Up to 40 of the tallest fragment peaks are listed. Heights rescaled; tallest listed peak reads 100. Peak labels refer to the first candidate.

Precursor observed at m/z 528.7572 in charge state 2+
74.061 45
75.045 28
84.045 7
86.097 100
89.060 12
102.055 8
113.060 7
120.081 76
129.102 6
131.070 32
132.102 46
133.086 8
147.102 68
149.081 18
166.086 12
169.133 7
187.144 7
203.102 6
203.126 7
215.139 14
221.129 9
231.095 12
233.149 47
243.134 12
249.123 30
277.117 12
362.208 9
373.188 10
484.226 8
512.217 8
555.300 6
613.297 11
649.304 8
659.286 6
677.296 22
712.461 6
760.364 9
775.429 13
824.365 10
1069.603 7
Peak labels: 132.102 is y(1) +L; 233.149 is y(2) +T; 277.117 is b(2) +FE; 677.296 is b(6); 824.365 is b(7) +F; 215.139 is y(2)-H2O; 362.208 is y(3)-H2O; 613.297 is b(6)-CH4SO; 659.286 is b(6)-H2O; 760.364 is b(7)-CH4SO; 249.123 is a(2); 649.304 is a(6); 74.061 is imm(T); 84.045 is imm(E-H2O); 86.097 is imm(L/I); 102.055 is imm(E); 120.081 is imm(F)
Proposed sequence: FEM(ox)GPVFTL
Match confidence: confident, 99%
Modified residues: oxidation on M3
Molecular formula: C50H73N9O14S
Theoretical neutral mass: 1055.4998 Da
Precursor error: +0.1 ppm
Bond coverage: 4 of 8
Measured neutral mass: 1055.500 Da

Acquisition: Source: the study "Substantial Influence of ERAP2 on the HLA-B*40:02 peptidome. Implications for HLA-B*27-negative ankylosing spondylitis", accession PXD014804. Sample: Homo sapiens. These are peptides measured without any protease digest. Instrument: Q Exactive (fragmentation by HCD).